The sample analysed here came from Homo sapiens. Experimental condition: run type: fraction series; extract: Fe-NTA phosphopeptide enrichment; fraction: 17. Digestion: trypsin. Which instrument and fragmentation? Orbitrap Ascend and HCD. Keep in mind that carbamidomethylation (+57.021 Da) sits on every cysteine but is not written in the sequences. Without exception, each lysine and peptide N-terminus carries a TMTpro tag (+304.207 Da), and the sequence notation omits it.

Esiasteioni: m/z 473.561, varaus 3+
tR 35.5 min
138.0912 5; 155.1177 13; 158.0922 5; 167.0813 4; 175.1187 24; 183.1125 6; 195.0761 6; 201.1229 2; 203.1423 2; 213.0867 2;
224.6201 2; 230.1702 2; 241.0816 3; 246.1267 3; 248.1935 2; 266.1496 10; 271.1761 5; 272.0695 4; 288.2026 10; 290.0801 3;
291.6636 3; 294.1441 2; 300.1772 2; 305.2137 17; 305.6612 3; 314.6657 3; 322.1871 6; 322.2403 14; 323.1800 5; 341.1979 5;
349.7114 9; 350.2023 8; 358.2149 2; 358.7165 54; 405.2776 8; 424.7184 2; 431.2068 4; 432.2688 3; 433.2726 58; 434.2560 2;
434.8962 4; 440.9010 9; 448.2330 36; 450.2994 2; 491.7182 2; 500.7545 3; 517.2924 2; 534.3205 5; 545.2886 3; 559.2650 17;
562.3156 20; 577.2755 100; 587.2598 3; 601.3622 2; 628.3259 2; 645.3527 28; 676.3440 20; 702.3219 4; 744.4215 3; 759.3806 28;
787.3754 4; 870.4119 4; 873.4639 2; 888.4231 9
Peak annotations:
577.2755 y4
433.2726 b1
448.2330 y3
645.3527 b3-H3PO4
759.3806 y6-H3PO4
175.1187 y1
562.3156 b2
676.3440 y5
305.2137 cleaved tag
559.2650 y4-H2O
288.2026 y2
888.4231 y7-H3PO4
440.9010 precursor-H3PO4 3+
405.2776 a1
158.0922 y1-NH3
534.3205 a2
271.1761 y2-NH3
272.0695 internal EC-H2O
431.2068 y3-NH3
545.2886 b2-NH3
290.0801 internal EC
744.4215 b4-H3PO4
224.6201 y3 2+
873.4639 b5-H3PO4
What it could be:
- QET(+79.97)VECLR (near certain, 99%)
Formula: C49[13C]7H97N14[15N]2O22PS | Calculated mass: 1417.6597 Da | Cleavages seen: 7 of 7 | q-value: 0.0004 | Source protein: Calcium/calmodulin-dependent protein kinase type II subunit gamma (CAMK2G, Q13555) | Residues: 285-292 | Taxon: Homo sapiens | Order taken from the database: none